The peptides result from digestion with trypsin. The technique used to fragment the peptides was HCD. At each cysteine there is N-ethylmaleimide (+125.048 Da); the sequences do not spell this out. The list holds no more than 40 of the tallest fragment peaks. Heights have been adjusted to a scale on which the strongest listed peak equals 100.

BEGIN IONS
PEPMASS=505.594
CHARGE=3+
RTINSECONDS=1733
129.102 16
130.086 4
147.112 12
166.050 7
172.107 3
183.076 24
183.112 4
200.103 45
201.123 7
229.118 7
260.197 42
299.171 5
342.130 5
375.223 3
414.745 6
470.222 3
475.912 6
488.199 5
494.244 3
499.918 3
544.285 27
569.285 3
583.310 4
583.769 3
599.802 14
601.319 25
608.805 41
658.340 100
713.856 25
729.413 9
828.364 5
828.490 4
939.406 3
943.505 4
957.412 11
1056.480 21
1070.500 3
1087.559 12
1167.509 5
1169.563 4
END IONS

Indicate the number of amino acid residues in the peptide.
The peptide has 14 residues.

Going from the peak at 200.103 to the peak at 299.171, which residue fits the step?
They sit 99.068 apart, and that matches valine (V) (residue mass 99.068).

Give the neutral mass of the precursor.
1513.760 Da, where the mass equals 3 times (m/z − 1.00728).

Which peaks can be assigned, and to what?
y1 = 147.112; y2 = 260.197; y3 = 375.223; y5 = 601.319; y6 = 729.413; y7++ = 414.745; y8 = 943.505; y10 = 1087.559; y10++ = 544.285; y11++ = 608.805; y12++ = 658.340; b2 = 200.103; b3 = 299.171; y1-H2O = 129.102; y1-NH3 = 130.086; y5-H2O = 583.310; y11-H2O++ = 599.802; y13-NH3++ = 713.856; b2-NH3 = 183.076; a2 = 172.107; prec-NH3+++ = 499.918; int. VE-CO = 201.123; int. VE = 229.118; int. PED = 342.130; int. KPED = 470.222

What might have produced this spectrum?
AQVEGSDVKPEDIK - 99%

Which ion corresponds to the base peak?
The identity of the m/z 658.340 peak is y12++: the last 12 residues (VEGSDVKPEDIK), charge 2+.

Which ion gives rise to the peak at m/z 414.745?
Identity of m/z 414.745: y7++ - the last 7 residues (VKPEDIK), charge 2+.

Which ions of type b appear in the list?
b2 and b3.

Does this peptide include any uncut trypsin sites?
Zero.